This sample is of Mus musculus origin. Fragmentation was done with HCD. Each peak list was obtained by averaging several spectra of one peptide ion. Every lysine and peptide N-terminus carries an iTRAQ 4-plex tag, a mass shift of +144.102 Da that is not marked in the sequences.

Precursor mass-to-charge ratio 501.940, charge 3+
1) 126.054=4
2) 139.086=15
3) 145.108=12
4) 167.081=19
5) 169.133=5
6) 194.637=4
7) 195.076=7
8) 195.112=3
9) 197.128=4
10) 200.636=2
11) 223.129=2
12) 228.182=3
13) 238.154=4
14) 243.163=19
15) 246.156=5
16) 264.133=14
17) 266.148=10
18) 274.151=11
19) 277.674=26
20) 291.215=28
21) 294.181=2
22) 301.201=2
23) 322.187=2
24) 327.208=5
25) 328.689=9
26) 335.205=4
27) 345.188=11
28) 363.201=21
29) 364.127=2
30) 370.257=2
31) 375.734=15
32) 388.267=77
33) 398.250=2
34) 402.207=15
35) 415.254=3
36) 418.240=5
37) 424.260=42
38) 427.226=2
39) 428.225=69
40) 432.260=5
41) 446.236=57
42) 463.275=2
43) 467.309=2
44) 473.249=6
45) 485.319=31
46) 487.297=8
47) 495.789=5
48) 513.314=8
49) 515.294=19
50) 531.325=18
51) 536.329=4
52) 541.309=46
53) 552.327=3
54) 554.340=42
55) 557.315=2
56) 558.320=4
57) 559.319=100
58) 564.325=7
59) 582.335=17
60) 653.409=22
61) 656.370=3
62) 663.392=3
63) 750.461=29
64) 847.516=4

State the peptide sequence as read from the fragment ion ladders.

Given a precursor m/z of 501.940 and a charge of 3+, the neutral mass equals 1502.798 Da.

Series: y; read from: C-terminus; start: water plus a proton (19.018):
y1 291.215: +272.197 = K(+144.10)
y2 388.267: +97.052 = P
y3 485.319: +97.052 = P
Gap from the last y ion to MH+: 1018.49 = a gap, left open

b series from the N-terminal end, starting value H+ (1.007):
b1 274.151: +273.144 = E with the terminal +144.10
b2 345.188: +71.037 = A
b3 446.236: +101.048 = T
b4 559.319: +113.083 = L/I
b5 656.370: +97.051 = P

Across the two ladders, b 656.370 to the complement of y 485.319: 363.12 = a gap, left open

That gives EATLP<363.12>PPK; these steps do not settle the rest. Any L could be I.

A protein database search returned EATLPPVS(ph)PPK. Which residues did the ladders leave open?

- PVS(ph): calculated 363.120, observed 363.12
Calculated mass 1502.799 Da; observed 1502.798 Da.

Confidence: 0.99
Explained peaks: 145.11 -> cleaved tag, 169.13 -> internal-PV-CO, 194.64 -> y2^2+, 195.11 -> internal-PP, 197.13 -> internal-PV, 243.16 -> y3^2+, 246.16 -> a1, 274.15 -> b1, 277.67 -> y4-H3PO4^2+, 291.22 -> y1, 294.18 -> internal-PPV, 327.21 -> y5-H3PO4^2+, 345.19 -> b2, 364.13 -> internal-PVS(ph), 370.26 -> y2-H2O, 375.73 -> y6-H3PO4^2+, 388.27 -> y2, 418.24 -> a3, 424.26 -> y7-H3PO4^2+, 428.23 -> b3-H2O, 446.24 -> b3, 467.31 -> y3-H2O, 473.25 -> y7^2+, 485.32 -> y3, 531.33 -> y9-H3PO4^2+, 541.31 -> b4-H2O, 554.34 -> y4-H3PO4, 559.32 -> b4, 653.41 -> y5-H3PO4, 656.37 -> b5, 750.46 -> y6-H3PO4, 847.52 -> y7-H3PO4